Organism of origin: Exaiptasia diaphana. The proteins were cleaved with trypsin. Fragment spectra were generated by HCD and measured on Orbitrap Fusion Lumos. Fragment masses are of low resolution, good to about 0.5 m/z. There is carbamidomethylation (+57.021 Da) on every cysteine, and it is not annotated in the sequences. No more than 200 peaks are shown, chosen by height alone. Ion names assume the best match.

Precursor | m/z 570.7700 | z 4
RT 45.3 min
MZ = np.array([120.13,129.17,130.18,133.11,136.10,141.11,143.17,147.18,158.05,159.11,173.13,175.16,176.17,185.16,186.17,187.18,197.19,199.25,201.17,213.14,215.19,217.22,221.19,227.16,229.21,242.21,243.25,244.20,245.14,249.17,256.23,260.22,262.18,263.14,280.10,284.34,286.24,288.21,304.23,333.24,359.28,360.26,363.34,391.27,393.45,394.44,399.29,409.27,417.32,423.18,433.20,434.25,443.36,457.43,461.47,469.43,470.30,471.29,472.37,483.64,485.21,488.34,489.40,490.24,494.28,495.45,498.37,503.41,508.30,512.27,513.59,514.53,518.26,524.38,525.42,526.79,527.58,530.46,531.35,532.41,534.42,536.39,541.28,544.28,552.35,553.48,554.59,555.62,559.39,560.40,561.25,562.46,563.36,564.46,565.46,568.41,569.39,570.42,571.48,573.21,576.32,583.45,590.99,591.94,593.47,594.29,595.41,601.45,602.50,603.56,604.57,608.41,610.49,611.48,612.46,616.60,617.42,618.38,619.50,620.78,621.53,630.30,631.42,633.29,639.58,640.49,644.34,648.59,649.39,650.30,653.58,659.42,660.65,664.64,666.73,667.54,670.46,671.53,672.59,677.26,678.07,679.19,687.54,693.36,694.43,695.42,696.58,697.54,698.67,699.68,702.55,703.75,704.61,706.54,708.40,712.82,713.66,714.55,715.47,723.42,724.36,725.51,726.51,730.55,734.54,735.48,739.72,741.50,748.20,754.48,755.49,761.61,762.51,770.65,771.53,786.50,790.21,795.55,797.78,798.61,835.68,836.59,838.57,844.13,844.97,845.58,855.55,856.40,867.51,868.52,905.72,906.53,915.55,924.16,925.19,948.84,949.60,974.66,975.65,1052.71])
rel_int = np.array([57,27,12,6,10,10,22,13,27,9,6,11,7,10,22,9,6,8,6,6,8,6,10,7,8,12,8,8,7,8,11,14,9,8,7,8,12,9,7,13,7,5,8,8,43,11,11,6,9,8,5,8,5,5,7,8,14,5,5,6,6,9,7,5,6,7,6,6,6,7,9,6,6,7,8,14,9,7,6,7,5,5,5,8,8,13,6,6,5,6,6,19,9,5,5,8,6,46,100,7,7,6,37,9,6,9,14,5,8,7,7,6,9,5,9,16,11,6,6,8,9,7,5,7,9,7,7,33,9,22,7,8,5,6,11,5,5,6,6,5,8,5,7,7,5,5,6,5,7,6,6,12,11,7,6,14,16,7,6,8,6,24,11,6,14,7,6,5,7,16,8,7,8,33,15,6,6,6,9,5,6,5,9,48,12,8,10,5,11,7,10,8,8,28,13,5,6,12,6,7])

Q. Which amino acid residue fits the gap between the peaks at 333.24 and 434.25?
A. The spacing of 101.01 matches threonine (T), whose residue mass is 101.05.

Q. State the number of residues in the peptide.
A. Length: 20 residues.

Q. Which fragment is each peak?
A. {"147.18": "y1", "260.22": "y2", "359.28": "y3", "488.34": "y4", "754.48": "y6", "867.51": "y7", "1052.71": "y9", "562.46": "y10²⁺", "590.99": "y11²⁺", "648.59": "y12²⁺", "770.65": "y14²⁺", "844.13": "y15²⁺", "924.16": "y16²⁺", "650.30": "y17³⁺", "186.17": "b2", "333.24": "b3", "434.25": "b4", "594.29": "b5", "129.17": "y1-H2O", "158.05": "a2", "120.13": "imm F", "755.49": "y6 M+1", "868.52": "y7 M+1"}

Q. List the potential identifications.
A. NAFTCFDEDGAGKIHEEVLK (very strong)

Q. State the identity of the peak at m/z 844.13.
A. The identity of the m/z 844.13 peak is y15²⁺: the last 15 residues (FDEDGAGKIHEEVLK), charge 2+.

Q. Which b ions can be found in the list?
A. b2, b3, b4 and b5.